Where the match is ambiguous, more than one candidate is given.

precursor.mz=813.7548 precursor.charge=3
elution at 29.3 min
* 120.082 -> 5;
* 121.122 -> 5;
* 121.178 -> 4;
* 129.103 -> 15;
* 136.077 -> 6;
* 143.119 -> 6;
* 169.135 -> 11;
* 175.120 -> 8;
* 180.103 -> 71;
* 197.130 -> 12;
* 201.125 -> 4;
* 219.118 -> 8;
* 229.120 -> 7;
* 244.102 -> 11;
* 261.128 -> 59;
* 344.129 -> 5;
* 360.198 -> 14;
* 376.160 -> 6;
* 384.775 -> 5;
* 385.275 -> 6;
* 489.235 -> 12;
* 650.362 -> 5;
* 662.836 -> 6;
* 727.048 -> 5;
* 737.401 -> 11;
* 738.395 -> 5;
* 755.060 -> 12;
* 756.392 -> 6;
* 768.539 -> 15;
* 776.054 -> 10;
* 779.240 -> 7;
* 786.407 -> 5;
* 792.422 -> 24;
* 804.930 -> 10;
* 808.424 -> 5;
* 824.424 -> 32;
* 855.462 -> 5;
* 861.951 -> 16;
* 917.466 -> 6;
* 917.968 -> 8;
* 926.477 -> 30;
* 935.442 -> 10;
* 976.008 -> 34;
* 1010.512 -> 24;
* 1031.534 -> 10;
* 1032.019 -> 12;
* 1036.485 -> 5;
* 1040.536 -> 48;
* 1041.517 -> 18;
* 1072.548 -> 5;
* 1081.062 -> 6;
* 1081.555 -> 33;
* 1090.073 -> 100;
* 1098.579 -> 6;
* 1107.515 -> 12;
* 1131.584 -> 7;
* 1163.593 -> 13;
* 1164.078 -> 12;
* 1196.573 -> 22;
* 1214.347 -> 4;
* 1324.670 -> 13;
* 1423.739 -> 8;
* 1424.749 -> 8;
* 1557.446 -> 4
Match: IM(ox)VEVENGKVKDAWSSSQLFR
ID confidence: confident, 99%
Molecular formula: C107H171N29O34S
Theoretical neutral mass: 2438.2264 Da
Backbone bonds with an ion: 16 of 20
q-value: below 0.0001
Source protein: Periplasmic [NiFe] hydrogenase large subunit (C3Y92_13770, A0A4V0YR16)
Measured neutral mass: 2438.243 Da
Stretches of unproven order: G8-K9, S17-F20
Matched peaks:
1090.073,y19^2
261.128,b2
1040.536,y18^2
976.008,y17^2
1081.555,y9
824.424,y7
926.477,y16^2
1010.512,y8
792.422,p-CH4SO^3
1196.573,y10
861.951,y15^2
360.198,b3
1163.593,y20^2
1324.670,y11
489.235,b4
1032.019,y18-NH3^2
197.130,b2-CH4SO
737.401,y6
776.054,y20^3
804.930,y14^2
1031.534,y18-H2O^2
1424.749,y12 13C
917.968,y16-NH3^2
175.120,y1
1423.739,y12
229.120,internal VE
1131.584,y20-CH4SO^2
917.466,y16-H2O^2
1081.062,y19-H2O^2
662.836,y11^2
808.424,b14^2
120.082,Imm-F
650.362,y5
727.048,y19^3
201.125,internal VE-CO

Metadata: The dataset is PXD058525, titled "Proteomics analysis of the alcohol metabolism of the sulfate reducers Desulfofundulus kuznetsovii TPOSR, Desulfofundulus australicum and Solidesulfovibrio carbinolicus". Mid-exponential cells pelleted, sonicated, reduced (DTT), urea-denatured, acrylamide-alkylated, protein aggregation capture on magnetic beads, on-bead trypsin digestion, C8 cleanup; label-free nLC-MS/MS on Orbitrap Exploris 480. Recorded for this sample: material: cells; genotype: wild type; treatment: electron donor: methanol; dose: 20 mM; medium: sulfate basal medium with cobalt and vitamin B12; time: mid-exponential phase. Protein digestion was performed with trypsin. These are HCD spectra acquired on Orbitrap Exploris 480.